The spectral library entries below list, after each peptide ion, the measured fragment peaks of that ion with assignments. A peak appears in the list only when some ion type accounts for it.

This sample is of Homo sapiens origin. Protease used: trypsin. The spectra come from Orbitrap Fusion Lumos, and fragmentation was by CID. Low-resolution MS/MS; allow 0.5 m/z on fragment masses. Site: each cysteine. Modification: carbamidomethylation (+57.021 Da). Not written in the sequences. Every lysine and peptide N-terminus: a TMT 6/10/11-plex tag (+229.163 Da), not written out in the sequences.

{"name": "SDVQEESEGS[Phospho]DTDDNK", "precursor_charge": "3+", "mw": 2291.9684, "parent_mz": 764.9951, "peakList": [[720.4, 999, "y(4)"], [753.1, 554, "y(11)(2+)"], [917.3, 259, "b(6)"], [787.2, 251, "b(12)(2+)"], [687.6, 205, "b(11)-H3PO4(2+)"], [376.2, 200, "y(1)"], [738.3, 185, "b(12)-H3PO4(2+)"], [531.9, 184, "y(8)-H3PO4(2+)"], [659.3, 165, "b(4)"], [596.1, 149, "b(9)(2+) or y(9)-H3PO4(2+)"], [1004.2, 132, "b(7)"], [490.2, 131, "y(2)"], [605.2, 116, "y(3)"], [910.3, 112, "b(15)-H3PO4(2+)"], [821.4, 101, "y(5)"], [844.7, 77, "b(13)(2+)"], [586.7, 64, "b(9)-H2O(2+)"], [959.4, 63, "b(15)(2+)"]]}
Conf.: 90%
Other possibilities: SDVQEES[Phospho]EGSDTDDNK, 5%